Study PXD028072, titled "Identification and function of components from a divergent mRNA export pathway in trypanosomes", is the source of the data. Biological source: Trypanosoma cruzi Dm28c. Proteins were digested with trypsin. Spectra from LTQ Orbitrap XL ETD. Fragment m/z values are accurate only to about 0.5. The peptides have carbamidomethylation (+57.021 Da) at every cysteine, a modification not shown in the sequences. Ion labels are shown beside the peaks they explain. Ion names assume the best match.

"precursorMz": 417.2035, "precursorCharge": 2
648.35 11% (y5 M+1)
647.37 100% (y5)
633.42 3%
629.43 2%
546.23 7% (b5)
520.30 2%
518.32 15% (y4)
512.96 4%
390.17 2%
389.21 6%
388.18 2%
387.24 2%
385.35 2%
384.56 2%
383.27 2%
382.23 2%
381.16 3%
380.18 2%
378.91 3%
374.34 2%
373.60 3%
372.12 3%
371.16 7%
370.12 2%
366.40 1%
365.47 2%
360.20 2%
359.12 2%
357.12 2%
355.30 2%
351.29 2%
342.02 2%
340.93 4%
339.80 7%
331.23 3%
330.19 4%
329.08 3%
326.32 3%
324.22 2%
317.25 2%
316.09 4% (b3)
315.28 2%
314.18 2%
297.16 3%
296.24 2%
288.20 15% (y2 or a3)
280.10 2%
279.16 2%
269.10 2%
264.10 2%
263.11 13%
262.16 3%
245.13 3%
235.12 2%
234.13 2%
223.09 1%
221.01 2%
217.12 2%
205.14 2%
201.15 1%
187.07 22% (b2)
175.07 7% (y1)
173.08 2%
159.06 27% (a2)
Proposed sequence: SVEDDIR
Chance of being right: 0.98
PTMs: none
Chemical formula: C33H56N10O15
Calculated mass: 832.3927 Da
Error: -0.3 ppm
Cleavages seen: 4 of 6
Source protein: Probable eukaryotic initiation factor 4A (TCDM_08391, V5ASE8)
Protein's organism: Trypanosoma cruzi